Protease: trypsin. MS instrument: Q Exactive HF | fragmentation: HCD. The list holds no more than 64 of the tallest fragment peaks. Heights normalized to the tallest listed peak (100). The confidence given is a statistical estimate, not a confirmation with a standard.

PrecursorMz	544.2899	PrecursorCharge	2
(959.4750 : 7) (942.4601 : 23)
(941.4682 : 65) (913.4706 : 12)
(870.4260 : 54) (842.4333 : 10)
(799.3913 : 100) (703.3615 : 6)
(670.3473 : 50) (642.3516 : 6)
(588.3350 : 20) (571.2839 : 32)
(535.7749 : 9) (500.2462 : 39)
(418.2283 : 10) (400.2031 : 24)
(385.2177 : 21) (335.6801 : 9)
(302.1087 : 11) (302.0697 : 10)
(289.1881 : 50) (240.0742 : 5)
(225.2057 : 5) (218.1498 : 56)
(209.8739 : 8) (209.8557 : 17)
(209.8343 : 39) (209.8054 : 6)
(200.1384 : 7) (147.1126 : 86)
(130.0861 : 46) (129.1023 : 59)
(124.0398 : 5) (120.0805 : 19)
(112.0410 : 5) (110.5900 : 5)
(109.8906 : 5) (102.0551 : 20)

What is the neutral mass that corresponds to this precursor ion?
That works out to 1086.565 Da: (m/z − 1.00728) × 2.

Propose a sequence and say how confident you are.
RLDDAVEAAK
Posterior probability: 99%
Other candidates: -

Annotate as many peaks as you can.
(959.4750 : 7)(none) (942.4601 : 23)(none)
(941.4682 : 65)(b9+) (913.4706 : 12)(y9-H2O+)
(870.4260 : 54)(b8+) (842.4333 : 10)(a8+)
(799.3913 : 100)(b7+) (703.3615 : 6)(y7+)
(670.3473 : 50)(b6+) (642.3516 : 6)(none)
(588.3350 : 20)(y6+) (571.2839 : 32)(b5+)
(535.7749 : 9)(precursor-NH3++) (500.2462 : 39)(b4+)
(418.2283 : 10)(y4+) (400.2031 : 24)(b7++)
(385.2177 : 21)(b3+) (335.6801 : 9)(b6++)
(302.1087 : 11)(none) (302.0697 : 10)(none)
(289.1881 : 50)(y3+) (240.0742 : 5)(none)
(225.2057 : 5)(none) (218.1498 : 56)(y2+)
(209.8739 : 8)(none) (209.8557 : 17)(none)
(209.8343 : 39)(none) (209.8054 : 6)(none)
(200.1384 : 7)(y2-H2O+) (147.1126 : 86)(y1+)
(130.0861 : 46)(y1-NH3+) (129.1023 : 59)(y1-H2O+)
(124.0398 : 5)(none) (120.0805 : 19)(none)
(112.0410 : 5)(none) (110.5900 : 5)(none)
(109.8906 : 5)(none) (102.0551 : 20)(immonium E)

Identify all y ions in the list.
y1, y2, y3, y4, y6 and y7.